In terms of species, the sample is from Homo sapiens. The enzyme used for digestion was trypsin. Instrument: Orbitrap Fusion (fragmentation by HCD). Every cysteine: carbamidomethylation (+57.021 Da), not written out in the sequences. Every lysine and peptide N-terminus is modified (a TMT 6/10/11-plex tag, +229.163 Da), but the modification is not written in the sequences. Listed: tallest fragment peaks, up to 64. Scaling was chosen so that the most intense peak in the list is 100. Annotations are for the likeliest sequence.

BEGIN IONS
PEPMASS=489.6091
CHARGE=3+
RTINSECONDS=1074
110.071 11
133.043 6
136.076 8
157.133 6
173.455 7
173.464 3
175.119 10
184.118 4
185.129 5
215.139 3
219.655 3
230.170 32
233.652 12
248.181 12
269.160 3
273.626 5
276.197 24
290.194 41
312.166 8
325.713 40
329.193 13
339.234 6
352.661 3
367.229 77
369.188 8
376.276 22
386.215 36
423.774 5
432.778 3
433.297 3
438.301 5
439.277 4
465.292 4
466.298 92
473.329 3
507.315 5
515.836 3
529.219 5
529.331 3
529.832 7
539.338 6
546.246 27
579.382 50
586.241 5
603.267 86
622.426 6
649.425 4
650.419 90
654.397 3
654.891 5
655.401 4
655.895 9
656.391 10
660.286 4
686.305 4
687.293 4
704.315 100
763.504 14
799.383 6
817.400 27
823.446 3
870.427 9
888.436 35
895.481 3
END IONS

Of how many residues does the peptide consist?
12 residues.

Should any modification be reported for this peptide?
No, none to report.

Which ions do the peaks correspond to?
- 175.119: y1 +R
- 329.193: y3 +PG
- 386.215: y4 +G
- 546.246: y5 +C
- 273.626: y5²⁺
- 603.267: y6 +G
- 704.315: y7 +T
- 352.661: y7²⁺
- 817.400: y8 +L
- 888.436: y9 +A
- 367.229: b1 +H
- 184.118: b1²⁺
- 466.298: b2 +V
- 233.652: b2²⁺
- 579.382: b3 +L
- 290.194: b3²⁺
- 650.419: b4 +A
- 325.713: b4²⁺
- 763.504: b5 +L
- 432.778: b6²⁺ +T
- 312.166: y3-NH3
- 369.188: y4-NH3
- 529.219: y5-NH3
- 586.241: y6-NH3
- 686.305: y7-H2O
- 687.293: y7-NH3
- 799.383: y8-H2O
- 870.427: y9-H2O
- 423.774: b6-H2O²⁺
- 339.234: a1
- 438.301: a2
- 622.426: a4
- 157.133: internal LA-CO
- 185.129: internal LA
- 215.139: internal LT
- 110.071: immonium H
- 133.043: immonium C(cam)
- 230.170: intact tag

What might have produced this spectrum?
1. HVLALTGCGPGR [very strong]

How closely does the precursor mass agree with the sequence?
The theoretical m/z is 489.6082, which gives an error of +1.9 ppm.

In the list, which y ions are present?
y1, y3, y4, y5, y6, y7, y8 and y9.

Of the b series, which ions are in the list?
b1, b2, b3, b4, b5 and b6.